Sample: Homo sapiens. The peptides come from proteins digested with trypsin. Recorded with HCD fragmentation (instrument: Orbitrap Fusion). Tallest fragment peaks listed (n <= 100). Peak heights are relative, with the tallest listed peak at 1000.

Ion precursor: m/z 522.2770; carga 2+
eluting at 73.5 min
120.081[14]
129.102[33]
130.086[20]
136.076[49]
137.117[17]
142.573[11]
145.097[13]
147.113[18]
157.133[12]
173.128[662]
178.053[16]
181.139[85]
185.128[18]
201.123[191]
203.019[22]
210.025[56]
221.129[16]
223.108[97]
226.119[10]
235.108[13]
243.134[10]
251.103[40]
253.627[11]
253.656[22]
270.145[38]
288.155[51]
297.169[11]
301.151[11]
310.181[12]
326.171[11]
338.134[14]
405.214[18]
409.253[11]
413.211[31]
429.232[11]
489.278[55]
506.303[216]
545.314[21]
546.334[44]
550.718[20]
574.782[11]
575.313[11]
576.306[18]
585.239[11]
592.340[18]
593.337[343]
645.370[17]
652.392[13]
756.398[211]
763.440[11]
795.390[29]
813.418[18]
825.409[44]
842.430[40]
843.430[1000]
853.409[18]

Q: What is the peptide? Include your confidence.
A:
#1 SLSYSPVER[+6.0201] [near certain, 99%]

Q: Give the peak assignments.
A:
136.076,immonium Y
173.128,a2
181.139,y1
201.123,b2
223.108,int(SY-CO)
251.103,int(SY)
253.656,y4^2
270.145,b3-H2O
288.155,b3
297.169,y5^2
310.181,y2
326.171,int(PVE)
338.134,int(SYS)
409.253,y3
413.211,y7-H2O^2
489.278,y4-NH3
506.303,y4
576.306,y5-NH3
593.337,y5
756.398,y6
843.430,y7

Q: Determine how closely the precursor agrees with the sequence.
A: Theory gives m/z 522.2768; the error is then +0.4 ppm.